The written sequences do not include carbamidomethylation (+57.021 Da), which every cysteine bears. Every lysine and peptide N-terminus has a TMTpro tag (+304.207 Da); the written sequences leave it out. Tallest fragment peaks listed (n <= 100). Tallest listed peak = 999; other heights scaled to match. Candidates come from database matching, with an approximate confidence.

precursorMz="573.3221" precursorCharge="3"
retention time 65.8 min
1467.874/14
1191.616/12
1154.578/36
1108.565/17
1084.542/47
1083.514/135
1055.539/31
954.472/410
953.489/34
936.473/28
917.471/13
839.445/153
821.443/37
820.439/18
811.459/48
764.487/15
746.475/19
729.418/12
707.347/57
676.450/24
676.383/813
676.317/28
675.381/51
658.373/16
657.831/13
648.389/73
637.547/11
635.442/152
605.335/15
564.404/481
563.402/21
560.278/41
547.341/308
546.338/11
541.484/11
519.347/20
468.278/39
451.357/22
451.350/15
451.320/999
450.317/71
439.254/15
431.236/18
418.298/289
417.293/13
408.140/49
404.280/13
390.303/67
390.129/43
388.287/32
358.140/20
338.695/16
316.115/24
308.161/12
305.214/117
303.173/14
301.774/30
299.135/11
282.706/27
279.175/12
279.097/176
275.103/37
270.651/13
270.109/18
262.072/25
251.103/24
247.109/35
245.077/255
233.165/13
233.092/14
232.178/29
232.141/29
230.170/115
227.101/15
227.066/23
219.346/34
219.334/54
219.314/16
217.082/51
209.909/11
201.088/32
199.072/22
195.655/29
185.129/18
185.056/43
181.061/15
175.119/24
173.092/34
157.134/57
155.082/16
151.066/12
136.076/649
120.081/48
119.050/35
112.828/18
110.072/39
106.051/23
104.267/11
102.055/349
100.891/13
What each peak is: 451.320: y1; 676.383: b3; 136.076: immonium Y; 564.404: y2; 954.472: b5; 102.055: immonium E; 547.341: b2; 418.298: b1; 245.077: int DE; 279.097: int YD; 839.445: b4; 635.442: y3; 1083.514: b6; 305.214: tag ion; 648.389: a3; 390.303: a1; 157.134: int AL-CO; 217.082: int DE-CO; 408.140: int EYD; 390.129: int EYD-H2O; 821.443: b4-H2O; 173.092: int EA-CO; 201.088: int EA; 282.706: y2^2; 251.103: int YD-CO; 316.115: int DEA; 227.066: int DE-H2O; 519.347: a2; 746.475: y4-H2O; 185.129: int AL; 658.373: b3-H2O; 764.487: y4
Shortlist:
  IEEYDEALK [confident]
Mods: only the fixed ones | Formula: C65[13C]14H126N12[15N]4O25 | Theoretical neutral mass: 1716.9431 Da | Matched intensity: 77% | Order not shown by the fragments: none

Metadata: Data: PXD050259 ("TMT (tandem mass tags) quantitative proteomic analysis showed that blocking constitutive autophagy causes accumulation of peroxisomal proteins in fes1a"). Sampled organism(s): Arabidopsis thaliana. Sample details: material: seedlings; medium: MS solid medium. Proteins were proteolysed with trypsin. The mass spectrometer used was Q Exactive HF, with HCD as the fragmentation method.